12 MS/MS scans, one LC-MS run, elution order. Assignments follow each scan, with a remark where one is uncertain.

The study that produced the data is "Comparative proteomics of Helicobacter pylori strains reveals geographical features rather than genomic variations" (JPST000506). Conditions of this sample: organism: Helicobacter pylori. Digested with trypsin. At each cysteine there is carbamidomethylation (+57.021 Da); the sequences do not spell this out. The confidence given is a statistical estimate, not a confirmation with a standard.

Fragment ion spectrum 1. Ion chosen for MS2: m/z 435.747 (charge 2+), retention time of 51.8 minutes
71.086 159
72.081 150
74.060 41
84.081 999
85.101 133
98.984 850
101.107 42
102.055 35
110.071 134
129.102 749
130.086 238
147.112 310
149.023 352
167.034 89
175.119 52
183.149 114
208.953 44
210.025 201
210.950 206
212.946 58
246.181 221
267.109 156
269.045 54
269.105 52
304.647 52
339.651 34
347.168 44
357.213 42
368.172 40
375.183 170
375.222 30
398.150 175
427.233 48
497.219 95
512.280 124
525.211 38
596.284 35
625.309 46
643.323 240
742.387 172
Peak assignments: 147.112 = y1, 246.181 = y2, 375.222 = y3, 512.280 = y4, 643.323 = y5, 742.387 = y6, 625.309 = b5, 129.102 = y1-H2O, 130.086 = y1-NH3, 357.213 = y3-H2O, 304.647 = b5-NH3^2+, 101.107 = a1, 427.233 = p-NH3^2+, 368.172 = VMH internal, 398.150 = MHE internal, 497.219 = VMHE internal, 72.081 = imm(V), 84.081 = imm(K-NH3), 102.055 = imm(E), 110.071 = imm(H)
Leading candidate: KVMHEVK
Estimated probability: 98%

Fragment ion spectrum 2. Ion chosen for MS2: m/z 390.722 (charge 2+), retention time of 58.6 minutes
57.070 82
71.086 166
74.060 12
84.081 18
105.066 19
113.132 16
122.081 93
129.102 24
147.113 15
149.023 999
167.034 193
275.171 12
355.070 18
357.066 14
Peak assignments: no assignments
Leading candidate: no reliable match

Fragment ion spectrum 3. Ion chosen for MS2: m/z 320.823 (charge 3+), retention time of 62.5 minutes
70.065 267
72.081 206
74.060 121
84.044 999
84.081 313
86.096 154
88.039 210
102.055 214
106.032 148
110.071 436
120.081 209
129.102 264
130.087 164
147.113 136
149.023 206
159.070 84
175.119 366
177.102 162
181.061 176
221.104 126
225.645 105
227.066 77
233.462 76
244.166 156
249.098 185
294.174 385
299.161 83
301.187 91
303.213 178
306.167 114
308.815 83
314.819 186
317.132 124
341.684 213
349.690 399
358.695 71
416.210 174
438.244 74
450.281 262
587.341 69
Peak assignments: 175.119 = y1, 303.213 = y2, 450.281 = y3, 225.645 = y3^2+, 587.341 = y4, 294.174 = y4^2+, 358.695 = y5^2+, 416.210 = y6^2+, 349.690 = y5-H2O^2+, 227.066 = b2-H2O, 102.055 = a1, 314.819 = p-H2O^3+, 84.044 = imm(E-H2O), 84.081 = imm(K-NH3), 88.039 = imm(D), 110.071 = imm(H), 120.081 = imm(F)
Leading candidate: EDEHFKR
Estimated probability: 99%

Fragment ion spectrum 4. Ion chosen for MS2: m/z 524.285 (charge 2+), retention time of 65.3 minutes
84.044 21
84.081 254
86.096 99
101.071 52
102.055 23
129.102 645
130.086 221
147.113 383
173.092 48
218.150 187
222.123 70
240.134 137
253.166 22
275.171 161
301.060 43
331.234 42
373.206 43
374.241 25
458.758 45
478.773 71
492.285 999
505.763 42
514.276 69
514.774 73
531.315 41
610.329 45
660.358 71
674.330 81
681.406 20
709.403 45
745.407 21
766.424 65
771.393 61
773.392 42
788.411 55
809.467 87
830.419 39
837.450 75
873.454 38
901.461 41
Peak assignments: 147.113 = y1, 218.150 = y2, 275.171 = y3, 374.241 = y4, 674.330 = b6, 773.392 = b7, 830.419 = b8, 901.461 = b9, 129.102 = y1-H2O, 130.086 = y1-NH3, 253.166 = b2-NH3, 610.329 = b6-CH4SO, 709.403 = b7-CH4SO, 766.424 = b8-CH4SO, 745.407 = a7, 492.285 = p-CH4SO^2+, 84.044 = imm(E-H2O), 84.081 = imm(K-NH3), 86.096 = imm(L/I), 102.055 = imm(E)
Leading candidate: IREGM(+15.99)AVGAK
Estimated probability: 90%

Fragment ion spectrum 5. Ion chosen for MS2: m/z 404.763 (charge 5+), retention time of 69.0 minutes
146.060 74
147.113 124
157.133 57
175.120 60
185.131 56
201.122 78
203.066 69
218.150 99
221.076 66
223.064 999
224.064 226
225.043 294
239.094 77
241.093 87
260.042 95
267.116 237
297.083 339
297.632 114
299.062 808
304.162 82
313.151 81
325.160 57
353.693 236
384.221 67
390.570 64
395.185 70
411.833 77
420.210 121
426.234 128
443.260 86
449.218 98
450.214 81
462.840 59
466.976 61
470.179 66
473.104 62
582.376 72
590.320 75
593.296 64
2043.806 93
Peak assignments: no assignments
Leading candidate: none found

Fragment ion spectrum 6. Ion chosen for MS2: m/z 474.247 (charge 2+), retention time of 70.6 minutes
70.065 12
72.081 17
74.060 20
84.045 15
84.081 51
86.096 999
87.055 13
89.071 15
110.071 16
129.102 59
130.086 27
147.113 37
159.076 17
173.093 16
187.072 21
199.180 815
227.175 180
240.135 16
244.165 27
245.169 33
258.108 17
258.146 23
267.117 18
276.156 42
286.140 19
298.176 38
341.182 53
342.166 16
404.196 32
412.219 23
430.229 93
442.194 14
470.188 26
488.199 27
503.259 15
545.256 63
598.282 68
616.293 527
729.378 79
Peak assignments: no assignments
Leading candidate: unidentified

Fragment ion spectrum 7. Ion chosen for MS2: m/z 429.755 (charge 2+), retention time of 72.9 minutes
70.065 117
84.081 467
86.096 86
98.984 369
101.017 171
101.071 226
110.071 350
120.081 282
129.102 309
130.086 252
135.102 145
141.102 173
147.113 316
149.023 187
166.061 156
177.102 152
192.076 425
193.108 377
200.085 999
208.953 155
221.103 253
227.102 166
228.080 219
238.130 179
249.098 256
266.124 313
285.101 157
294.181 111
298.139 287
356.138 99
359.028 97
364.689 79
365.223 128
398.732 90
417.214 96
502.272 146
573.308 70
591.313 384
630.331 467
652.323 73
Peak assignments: 147.113 = y1, 129.102 = y1-H2O, 130.086 = y1-NH3, 70.065 = imm(P), 84.081 = imm(K-NH3), 86.096 = imm(L/I)
Leading candidate: KGLNTTPK
Estimated probability: 25%
Next best: KGPASLSAK, 5%; anything else, 70%

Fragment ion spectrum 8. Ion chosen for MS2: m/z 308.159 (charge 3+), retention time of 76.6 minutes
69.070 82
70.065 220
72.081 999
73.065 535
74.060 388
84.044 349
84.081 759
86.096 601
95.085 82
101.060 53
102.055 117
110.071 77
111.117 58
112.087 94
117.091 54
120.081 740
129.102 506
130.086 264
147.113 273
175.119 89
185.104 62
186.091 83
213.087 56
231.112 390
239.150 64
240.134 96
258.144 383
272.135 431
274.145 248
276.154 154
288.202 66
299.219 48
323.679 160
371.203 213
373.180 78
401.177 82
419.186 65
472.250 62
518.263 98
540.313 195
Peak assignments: 147.113 = y1, 74.060 = y1^2+, 276.154 = y2, 274.145 = y4^2+, 323.679 = y5^2+, 129.102 = y1-H2O, 130.086 = y1-NH3, 258.144 = y2-H2O, 102.055 = a1, 371.203 = VRD internal, 401.177 = RDE internal, 72.081 = imm(V), 84.044 = imm(E-H2O), 84.081 = imm(K-NH3), 112.087 = imm(R-NH3), 120.081 = imm(F)
Leading candidate: EFVRDEK
Estimated probability: 80%
Next best: anything else, 20%

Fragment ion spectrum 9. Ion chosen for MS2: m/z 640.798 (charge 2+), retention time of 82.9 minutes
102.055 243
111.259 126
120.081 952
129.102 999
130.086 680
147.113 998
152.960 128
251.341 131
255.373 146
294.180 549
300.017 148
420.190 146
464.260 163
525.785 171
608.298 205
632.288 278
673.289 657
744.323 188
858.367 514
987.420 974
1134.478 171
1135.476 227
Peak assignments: 147.113 = y1, 294.180 = y2, 608.298 = y5, 673.289 = b6, 744.323 = b7, 858.367 = b8, 1134.478 = b10, 129.102 = y1-H2O, 130.086 = y1-NH3, 632.288 = p-NH3^2+, 102.055 = imm(E), 120.081 = imm(F), 1135.476 = b10 M+1
Leading candidate: ASERNDANEFK
Estimated probability: 99%

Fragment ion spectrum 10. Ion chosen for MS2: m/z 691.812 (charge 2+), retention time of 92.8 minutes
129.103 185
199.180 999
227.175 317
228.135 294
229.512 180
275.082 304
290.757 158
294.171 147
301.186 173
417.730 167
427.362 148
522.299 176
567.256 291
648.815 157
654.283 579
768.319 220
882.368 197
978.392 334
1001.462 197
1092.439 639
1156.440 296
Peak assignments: 567.256 = y5, 654.283 = y6, 768.319 = y7, 882.368 = y8, 1156.440 = y10, 227.175 = b2, 1092.439 = y10-CH4SO, 199.180 = a2, 228.135 = LN internal, 275.082 = NC internal
Leading candidate: ILNCNNSGTSM(+15.99)R
Estimated probability: 90%

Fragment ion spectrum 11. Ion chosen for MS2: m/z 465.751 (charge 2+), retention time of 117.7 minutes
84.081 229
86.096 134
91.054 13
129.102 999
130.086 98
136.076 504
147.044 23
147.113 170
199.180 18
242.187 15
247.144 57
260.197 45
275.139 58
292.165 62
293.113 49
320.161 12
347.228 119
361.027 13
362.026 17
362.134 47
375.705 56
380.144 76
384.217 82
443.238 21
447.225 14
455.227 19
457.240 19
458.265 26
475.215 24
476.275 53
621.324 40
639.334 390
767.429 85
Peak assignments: 147.113 = y1, 260.197 = y2, 347.228 = y3, 476.275 = y4, 639.334 = y5, 767.429 = y6, 384.217 = y6^2+, 292.165 = b2, 455.227 = b3, 129.102 = y1-H2O, 130.086 = y1-NH3, 242.187 = y2-H2O, 458.265 = y4-H2O, 621.324 = y5-H2O, 375.705 = y6-NH3^2+, 275.139 = b2-NH3, 457.240 = p-NH3^2+, 293.113 = YE internal, 362.134 = YES-H2O internal, 380.144 = YES internal, 84.081 = imm(K-NH3), 86.096 = imm(L/I), 136.076 = imm(Y)
Leading candidate: YKYESLK
Estimated probability: 99%

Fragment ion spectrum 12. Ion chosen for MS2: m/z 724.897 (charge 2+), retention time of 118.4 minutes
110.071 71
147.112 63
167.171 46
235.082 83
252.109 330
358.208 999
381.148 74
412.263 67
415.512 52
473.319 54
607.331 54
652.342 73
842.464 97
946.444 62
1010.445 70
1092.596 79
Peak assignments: 147.112 = y1, 412.263 = y3, 842.464 = y7, 252.109 = b2, 381.148 = b3, 607.331 = b5, 235.082 = b2-NH3, 110.071 = imm(H)
Leading candidate: NHEILSLETHKK
Estimated probability: 90%